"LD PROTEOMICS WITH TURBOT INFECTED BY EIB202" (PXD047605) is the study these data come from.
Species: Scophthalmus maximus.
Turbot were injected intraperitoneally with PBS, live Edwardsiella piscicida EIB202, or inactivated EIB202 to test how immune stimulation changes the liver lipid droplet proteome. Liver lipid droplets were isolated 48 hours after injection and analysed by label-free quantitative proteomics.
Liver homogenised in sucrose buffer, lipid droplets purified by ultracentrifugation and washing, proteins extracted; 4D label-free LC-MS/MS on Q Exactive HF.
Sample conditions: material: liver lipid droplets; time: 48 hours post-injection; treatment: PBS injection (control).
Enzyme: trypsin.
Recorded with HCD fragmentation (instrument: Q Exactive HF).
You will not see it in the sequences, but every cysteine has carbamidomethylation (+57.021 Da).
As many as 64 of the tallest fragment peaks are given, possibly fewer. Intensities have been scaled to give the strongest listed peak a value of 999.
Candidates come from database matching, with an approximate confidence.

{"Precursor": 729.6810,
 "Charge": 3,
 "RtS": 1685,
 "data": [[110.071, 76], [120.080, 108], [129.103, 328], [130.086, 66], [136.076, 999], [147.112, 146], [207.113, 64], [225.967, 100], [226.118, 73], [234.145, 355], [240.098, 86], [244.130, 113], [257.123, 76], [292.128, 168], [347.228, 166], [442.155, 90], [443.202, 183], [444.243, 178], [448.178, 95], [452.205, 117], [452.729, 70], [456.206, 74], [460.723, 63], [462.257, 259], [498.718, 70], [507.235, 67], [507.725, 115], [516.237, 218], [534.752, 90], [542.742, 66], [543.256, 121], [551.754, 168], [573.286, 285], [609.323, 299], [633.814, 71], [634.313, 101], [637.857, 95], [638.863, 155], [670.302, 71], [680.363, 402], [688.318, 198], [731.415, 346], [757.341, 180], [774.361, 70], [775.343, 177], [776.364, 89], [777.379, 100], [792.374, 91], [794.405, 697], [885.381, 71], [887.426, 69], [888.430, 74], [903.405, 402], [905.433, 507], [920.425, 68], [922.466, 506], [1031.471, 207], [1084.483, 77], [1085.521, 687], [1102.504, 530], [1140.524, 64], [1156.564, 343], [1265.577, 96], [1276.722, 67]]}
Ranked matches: {"KDTVEN[Deamidated]SQQAYQNAFDISK": 0.98}
Modifications: deamidation on N6 | Molecular formula: C93H143N25O36 | Matched intensity: 84% | Cleavages seen: 16 of 18 | Observed mass: 2186.021 Da | Residues whose order the peaks leave open: K1-D2, T3-V4
Fragment annotation:
Imm-F 120.080
y1-H2O 129.103
y1-NH3 130.086
Imm-Y 136.076
y1 147.112
b2-H2O 226.118
y2 234.145
b2 244.130
internal-QQ 257.123
internal-YQ 292.128
y3 347.228
b8-H2O²⁺ 443.202
b4 444.243
b8²⁺ 452.205
y8-H2O²⁺ 452.729
y4 462.257
b9-H2O²⁺ 507.235
b9-NH3²⁺ 507.725
b9²⁺ 516.237
y9-NH3²⁺ 534.752
b10-H2O²⁺ 542.742
y9²⁺ 543.256
b10²⁺ 551.754
b5 573.286
y5 609.323
y11-H2O²⁺ 633.814
y11-NH3²⁺ 634.313
b6-H2O 670.302
y6 680.363
b6 688.318
b7-H2O 757.341
b7 775.343
y7-NH3 777.379
y7 794.405
b8-H2O 885.381
b8 903.405
y8-NH3 905.433
y8 922.466
b9 1031.471
b10-H2O 1084.483
y9 1085.521
b10 1102.504
y10 1156.564
b11 1265.577